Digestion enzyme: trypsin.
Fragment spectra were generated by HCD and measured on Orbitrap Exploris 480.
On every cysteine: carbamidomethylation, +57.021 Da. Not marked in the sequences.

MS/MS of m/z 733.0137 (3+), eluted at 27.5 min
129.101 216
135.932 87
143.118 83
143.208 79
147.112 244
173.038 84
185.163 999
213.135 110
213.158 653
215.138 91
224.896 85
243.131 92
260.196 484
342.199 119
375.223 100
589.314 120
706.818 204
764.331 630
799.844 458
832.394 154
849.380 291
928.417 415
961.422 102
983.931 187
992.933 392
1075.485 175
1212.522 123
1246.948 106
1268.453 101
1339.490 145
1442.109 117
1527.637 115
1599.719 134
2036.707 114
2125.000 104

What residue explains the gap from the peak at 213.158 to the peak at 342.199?
A difference of 129.041 is observed; it matches glutamate (E), residue mass 129.043.

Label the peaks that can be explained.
{"147.112": "y(1)", "260.196": "y(2)", "375.223": "y(3)", "589.314": "y(5)", "832.394": "y(8)", "1075.485": "y(10)", "1212.522": "y(11)", "706.818": "y(13)²⁺", "1527.637": "y(14)", "764.331": "y(14)²⁺", "799.844": "y(15)²⁺", "849.380": "y(16)²⁺", "928.417": "y(18)²⁺", "992.933": "y(19)²⁺", "213.158": "b(2)", "342.199": "b(3)", "129.101": "y(1)-H2O", "983.931": "y(19)-H2O²⁺", "185.163": "a(2)", "215.138": "int LE-CO", "243.131": "int LE"}

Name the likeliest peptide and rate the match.
VLESAVAN[+0.9840]AEHNEGADVDDLK
Certainty: confident, 98%